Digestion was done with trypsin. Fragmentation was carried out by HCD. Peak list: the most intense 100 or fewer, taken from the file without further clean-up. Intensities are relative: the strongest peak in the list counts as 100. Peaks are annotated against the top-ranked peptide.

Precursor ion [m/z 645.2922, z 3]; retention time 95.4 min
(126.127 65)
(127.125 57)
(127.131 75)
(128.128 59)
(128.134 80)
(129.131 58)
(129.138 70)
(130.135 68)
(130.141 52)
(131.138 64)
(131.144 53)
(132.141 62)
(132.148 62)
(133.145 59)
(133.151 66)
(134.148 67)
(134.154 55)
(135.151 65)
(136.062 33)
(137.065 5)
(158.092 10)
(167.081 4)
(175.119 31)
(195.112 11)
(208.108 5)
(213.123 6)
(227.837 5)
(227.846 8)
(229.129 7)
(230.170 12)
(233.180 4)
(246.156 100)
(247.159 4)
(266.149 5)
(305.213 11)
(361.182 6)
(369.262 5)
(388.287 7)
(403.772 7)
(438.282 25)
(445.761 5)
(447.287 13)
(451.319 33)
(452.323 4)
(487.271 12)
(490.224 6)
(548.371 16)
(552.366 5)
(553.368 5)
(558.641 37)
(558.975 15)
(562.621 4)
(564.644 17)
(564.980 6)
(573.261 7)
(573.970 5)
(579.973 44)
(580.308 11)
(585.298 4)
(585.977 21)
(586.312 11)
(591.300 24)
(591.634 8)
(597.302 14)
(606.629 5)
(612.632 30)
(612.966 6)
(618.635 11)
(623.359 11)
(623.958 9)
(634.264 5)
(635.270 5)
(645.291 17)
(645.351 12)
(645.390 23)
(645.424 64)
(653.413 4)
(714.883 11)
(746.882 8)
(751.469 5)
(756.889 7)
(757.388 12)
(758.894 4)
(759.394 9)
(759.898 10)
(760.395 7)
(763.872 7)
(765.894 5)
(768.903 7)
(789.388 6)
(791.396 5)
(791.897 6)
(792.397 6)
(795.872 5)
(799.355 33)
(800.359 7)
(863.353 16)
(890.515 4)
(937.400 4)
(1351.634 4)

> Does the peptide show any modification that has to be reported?
Yes: a TMTpro tag on the N-terminus, a TMTpro tag on K1, phosphorylation on S2, phosphorylation on S3 and oxidation on M6.

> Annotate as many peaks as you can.
tag reporter 126.127, tag reporter 127.125, tag reporter 127.131, tag reporter 128.128, tag reporter 128.134, tag reporter 129.131, tag reporter 129.138, tag reporter 130.135, tag reporter 130.141, tag reporter 131.138, tag reporter 131.144, tag reporter 132.141, tag reporter 132.148, tag reporter 133.145, tag reporter 133.151, tag reporter 134.148, tag reporter 134.154, tag reporter 135.151, y1-NH3 158.092, y1 175.119, y2-NH3 229.129, y2 246.156, y2 isotope 247.159, intact tag 305.213, y3 361.182, b1 2+ 369.262, b2-H3PO4 2+ 403.772, b3-H3PO4 2+ 487.271, y4 490.224, y5-CH4SO 573.261, prec-H3PO4 3+ 612.632, prec-H3PO4 3+ isotope 612.966, prec-CH4SO 3+ 623.958, prec 3+ 645.291, b8-H3PO4 2+ 795.872, y7-CH4SO 799.355, y7-CH4SO isotope 800.359, y7 863.353

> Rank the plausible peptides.
[+304.2071]-K[+304.2071]S[+79.9663]S[+79.9663]PEM[+15.9949]EDAR, 0.99

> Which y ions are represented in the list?
y1, y2, y3, y4 and y7.

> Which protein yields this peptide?
Msx2-interacting protein (SPEN, Q96T58), residues 1004 to 1013.

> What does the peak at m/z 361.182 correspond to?
Assignment for m/z 361.182: y3, i.e. the last 3 residues (DAR), charge 1+.